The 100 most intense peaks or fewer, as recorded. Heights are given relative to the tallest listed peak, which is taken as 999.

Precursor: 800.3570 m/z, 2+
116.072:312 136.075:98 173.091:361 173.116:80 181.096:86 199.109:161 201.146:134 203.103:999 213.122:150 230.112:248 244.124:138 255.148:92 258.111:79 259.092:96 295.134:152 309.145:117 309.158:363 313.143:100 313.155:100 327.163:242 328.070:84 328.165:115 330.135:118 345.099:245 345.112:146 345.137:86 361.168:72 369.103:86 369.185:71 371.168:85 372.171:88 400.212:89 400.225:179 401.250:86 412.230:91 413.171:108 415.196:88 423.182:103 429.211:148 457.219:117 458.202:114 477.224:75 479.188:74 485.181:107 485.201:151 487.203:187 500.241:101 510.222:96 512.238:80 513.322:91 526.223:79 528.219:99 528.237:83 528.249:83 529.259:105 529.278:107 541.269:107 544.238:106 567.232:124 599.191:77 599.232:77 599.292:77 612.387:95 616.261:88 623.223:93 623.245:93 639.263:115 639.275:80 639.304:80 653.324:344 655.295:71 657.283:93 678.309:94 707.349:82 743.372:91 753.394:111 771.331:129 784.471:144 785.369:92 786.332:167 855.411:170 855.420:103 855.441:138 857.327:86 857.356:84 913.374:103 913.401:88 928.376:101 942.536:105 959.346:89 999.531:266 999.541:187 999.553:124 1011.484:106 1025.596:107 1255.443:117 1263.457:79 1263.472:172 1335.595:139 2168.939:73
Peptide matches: {"(+42.01)-AESPTEEAATAGAGAAGP": 0.90}
Modified residues: acetylation on the N-terminus; Chemical formula: C65H102N18O29; Calculated monoisotopic mass: 1598.7060 Da; Error: -4.1 ppm; Share of listed intensity explained: 13%; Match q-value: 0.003; Species: Homo sapiens; Precursor neutral mass: 1598.699 Da; Order taken from the database: A1-S3, P4-T5, T10-A11, G12-A16
Interpreted peaks: 116.07 y1, 173.09 y2, 330.14 b3, 500.24 y7, 510.22 b5-18, 528.24 b5, 639.26 b6-18, 657.28 b6, 743.37 y10, 786.33 b7, 857.36 b8, 928.38 b9

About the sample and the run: Organism of origin: Homo sapiens. The sample: run type: fraction series; strain: IHW09090; material: HLA-homozygous B lymphoblastoid cells; medium: RPMI with 15% fetal bovine serum and sodium pyruvate; extract: HLA-DQ-bound peptides (SPVL3 antibody affinity eluate); fraction: RP-HPLC fraction 19. Measurement was carried out with no protease digestion. Spectrometer: TripleTOF 5600.